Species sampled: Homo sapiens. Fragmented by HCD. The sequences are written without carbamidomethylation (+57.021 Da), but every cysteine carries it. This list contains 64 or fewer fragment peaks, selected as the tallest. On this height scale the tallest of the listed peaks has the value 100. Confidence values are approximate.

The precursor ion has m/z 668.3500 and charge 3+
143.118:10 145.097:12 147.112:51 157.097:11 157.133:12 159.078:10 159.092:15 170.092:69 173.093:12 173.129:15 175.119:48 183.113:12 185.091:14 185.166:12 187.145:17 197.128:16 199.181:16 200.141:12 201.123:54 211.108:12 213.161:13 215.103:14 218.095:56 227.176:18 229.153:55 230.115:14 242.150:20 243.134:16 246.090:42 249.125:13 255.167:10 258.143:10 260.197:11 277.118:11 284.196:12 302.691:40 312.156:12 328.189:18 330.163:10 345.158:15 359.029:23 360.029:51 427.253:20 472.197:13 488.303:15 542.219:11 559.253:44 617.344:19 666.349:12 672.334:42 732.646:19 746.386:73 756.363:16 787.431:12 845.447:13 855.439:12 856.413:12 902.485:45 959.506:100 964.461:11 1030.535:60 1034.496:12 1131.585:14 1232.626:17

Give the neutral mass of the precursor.
2002.028 Da, from (m/z − 1.00728) × 3.

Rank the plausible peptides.
1. NMVDVLVTTAGGVEEDLIK (0.99)

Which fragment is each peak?
y1: 147.112
y2: 260.197
y3++: 187.145
y4: 488.303
y5: 617.344
y6: 746.386
y7: 845.447
y8: 902.485
y9: 959.506
y10: 1030.535
y11: 1131.585
y12: 1232.626
y13++: 666.349
b2: 246.090
b3: 345.158
b5: 559.253
b6: 672.334
b5-NH3: 542.219
b8-NH3: 855.439
a2: 218.095
int. TA-CO: 145.097
int. GV: 157.097
int. TA: 173.093
int. VT-CO: 173.129
int. VT-H2O: 183.113
int. VL-CO: 185.166
int. LI-CO: 199.181
int. VT: 201.123
int. VL: 213.161
int. VD: 215.103
int. LI: 227.176
int. TAG: 230.115
int. VDVL: 427.253

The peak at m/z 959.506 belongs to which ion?
m/z 959.506 is assigned as y9, that is, the last 9 residues (GGVEEDLIK), charge 1+.